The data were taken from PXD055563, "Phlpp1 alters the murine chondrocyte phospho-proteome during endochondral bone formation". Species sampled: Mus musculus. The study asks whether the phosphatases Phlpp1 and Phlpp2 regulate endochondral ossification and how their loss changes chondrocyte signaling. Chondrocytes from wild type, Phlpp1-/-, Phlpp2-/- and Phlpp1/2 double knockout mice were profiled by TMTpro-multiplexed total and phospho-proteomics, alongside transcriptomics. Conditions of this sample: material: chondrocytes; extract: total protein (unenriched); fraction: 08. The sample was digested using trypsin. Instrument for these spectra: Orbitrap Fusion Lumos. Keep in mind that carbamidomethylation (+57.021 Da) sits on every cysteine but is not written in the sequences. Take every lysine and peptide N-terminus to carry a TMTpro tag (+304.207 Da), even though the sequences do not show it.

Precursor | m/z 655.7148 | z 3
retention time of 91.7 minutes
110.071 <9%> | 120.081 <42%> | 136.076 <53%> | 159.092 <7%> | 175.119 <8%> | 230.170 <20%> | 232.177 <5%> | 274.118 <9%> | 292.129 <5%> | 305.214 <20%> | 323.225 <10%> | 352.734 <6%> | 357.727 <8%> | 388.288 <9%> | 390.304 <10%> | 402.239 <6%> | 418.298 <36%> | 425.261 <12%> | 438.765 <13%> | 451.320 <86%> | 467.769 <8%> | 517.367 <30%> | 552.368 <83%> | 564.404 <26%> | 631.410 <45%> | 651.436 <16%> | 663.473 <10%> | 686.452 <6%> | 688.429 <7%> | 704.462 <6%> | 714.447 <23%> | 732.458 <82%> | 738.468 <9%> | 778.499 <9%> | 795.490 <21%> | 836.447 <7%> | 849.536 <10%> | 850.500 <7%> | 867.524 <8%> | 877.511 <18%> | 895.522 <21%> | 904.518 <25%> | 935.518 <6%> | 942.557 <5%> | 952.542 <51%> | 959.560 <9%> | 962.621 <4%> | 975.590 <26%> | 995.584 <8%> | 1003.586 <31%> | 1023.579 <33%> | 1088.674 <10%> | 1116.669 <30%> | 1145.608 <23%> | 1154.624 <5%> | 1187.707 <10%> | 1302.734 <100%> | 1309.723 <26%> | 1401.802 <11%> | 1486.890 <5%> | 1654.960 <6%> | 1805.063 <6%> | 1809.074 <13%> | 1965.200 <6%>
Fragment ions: imm F 120.081, imm Y 136.076, internal YGA 292.129, tag ion 305.214, a1 390.304, b1 418.298, y1 451.320, b2 517.367, y2 552.368, b3 631.410, y3 651.436, a4 704.462, b4-H2O 714.447, b4 732.458, y4 738.468, y5 795.490, a5 867.524, b5-H2O 877.511, b5 895.522, b6-NH3 935.518, y6 942.557, b6 952.542, y7-H2O 995.584, b7 1023.579
ID: IVNTYGAFGSVTK - 0.99
Modified residues: only the fixed ones
Monoisotopic mass: 1964.1228 Da
Error: -0.1 ppm
Matched intensity: 56%
Protein match: Lipase maturation factor 1 (Lmf1, Q3U3R4)
Position in protein: 404-416
Measured neutral mass: 1964.123 Da
Order not shown by the fragments: none